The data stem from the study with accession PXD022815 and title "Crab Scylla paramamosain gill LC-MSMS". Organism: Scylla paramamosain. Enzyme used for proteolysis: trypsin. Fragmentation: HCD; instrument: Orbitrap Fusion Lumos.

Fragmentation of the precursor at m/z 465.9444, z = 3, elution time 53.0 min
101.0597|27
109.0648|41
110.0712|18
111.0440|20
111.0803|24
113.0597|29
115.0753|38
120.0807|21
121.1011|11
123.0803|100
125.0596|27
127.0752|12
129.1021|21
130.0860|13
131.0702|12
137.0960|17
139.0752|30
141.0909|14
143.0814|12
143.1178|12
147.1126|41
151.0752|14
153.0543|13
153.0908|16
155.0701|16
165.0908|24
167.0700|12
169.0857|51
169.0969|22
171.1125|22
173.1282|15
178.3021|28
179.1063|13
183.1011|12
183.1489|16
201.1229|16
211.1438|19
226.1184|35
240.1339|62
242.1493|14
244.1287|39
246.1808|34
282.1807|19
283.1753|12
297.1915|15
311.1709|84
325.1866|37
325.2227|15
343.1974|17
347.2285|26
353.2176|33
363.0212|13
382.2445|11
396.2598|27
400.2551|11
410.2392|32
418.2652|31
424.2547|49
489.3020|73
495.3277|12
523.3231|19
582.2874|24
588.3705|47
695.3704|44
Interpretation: LPAAAVGDIVAATVK, 99%
Mass error: -1.4 ppm
Annotated peaks:
311.1709 → int(PAAA)
489.3020 → y5
240.1339 → int(PAA)
424.2547 → b5
588.3705 → y6
695.3704 → b8
147.1126 → y1
244.1287 → int(AAT)
226.1184 → int(AAT-18)
246.1808 → y2
353.2176 → b4
410.2392 → int(PAAAV)
418.2652 → y4
396.2598 → a5
347.2285 → y3
129.1021 → y1-18
523.3231 → b6
211.1438 → b2
282.1807 → b3
343.1974 → int(VAAT)
201.1229 → y4-17^2
183.1489 → a2
325.2227 → a4
242.1493 → int(AAV)
130.0860 → y1-17
495.3277 → a6
400.2551 → y4-18